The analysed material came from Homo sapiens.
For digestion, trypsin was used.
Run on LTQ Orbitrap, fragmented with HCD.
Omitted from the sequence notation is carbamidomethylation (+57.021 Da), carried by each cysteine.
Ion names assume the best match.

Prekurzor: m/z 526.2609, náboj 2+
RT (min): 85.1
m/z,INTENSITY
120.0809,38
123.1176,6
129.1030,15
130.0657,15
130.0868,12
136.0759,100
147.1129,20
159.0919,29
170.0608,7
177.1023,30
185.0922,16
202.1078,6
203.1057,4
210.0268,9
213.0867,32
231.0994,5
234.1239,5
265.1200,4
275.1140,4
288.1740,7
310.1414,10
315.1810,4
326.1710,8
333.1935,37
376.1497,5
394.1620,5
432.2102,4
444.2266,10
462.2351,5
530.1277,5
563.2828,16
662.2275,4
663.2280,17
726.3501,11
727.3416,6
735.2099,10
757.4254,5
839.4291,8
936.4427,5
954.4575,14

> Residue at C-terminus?
Residue: lysine (K).

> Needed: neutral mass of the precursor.
Result 1050.507 Da; calc: (m/z − 1.00728) × 2.

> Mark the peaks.
147.1129: y1 +K | 333.1935: y2 +W | 462.2351: y3 +E | 563.2828: y4 +T | 726.3501: y5 +Y | 839.4291: y6 +I | 954.4575: y7 +D | 213.0867: b2 +PD | 326.1710: b3 +I | 129.1030: y1-18 | 130.0868: y1-17 | 315.1810: y2-18 | 444.2266: y3-18 | 936.4427: y7-18 | 185.0922: a2 | 231.0994: internal-TE | 265.1200: internal-YT | 376.1497: internal-YTE-18 | 394.1620: internal-YTE | 136.0759: imm(Y) | 159.0919: imm(W)

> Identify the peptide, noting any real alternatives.
1. PDIYTEWK [very high]

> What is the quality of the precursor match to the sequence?
The mass error is +4.8 ppm, as the calculated m/z is 526.2584.